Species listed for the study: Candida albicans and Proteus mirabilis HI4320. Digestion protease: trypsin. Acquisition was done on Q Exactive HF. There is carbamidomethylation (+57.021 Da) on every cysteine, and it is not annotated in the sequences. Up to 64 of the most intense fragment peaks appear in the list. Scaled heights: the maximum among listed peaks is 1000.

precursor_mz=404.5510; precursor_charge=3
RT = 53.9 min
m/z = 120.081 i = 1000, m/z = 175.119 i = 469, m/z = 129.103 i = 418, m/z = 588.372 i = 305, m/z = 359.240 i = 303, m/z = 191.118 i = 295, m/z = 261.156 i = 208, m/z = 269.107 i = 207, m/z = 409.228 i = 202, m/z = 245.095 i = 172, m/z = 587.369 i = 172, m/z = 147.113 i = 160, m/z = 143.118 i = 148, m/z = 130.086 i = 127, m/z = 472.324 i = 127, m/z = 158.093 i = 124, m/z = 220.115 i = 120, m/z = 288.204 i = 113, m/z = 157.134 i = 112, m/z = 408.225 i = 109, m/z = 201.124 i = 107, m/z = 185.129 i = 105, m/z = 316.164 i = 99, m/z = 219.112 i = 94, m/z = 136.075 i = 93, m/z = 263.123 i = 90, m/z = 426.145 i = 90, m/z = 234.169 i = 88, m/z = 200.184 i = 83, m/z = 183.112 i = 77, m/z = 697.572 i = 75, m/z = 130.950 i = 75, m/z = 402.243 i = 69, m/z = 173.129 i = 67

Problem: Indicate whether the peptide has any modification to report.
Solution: Yep: oxidation on M4.

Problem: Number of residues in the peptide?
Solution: Peptide length = 10 residues.

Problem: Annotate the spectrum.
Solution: 175.119 y1+ | 288.204 y2+ | 359.240 y3+ | 472.324 y4+ | 269.107 b2+ | 158.093 y1-NH3+

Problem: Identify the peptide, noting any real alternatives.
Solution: MHPM[Oxidation]LNIAIR, 90%

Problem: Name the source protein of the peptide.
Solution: Inositol-1-monophosphatase (suhB, B4EZV1, Proteus mirabilis), residues 1 to 10.

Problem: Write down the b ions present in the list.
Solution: b2.

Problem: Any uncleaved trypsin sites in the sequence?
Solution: No missed sites.

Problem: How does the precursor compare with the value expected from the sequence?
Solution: theoretical_mz=404.5511; error=-0.2 ppm.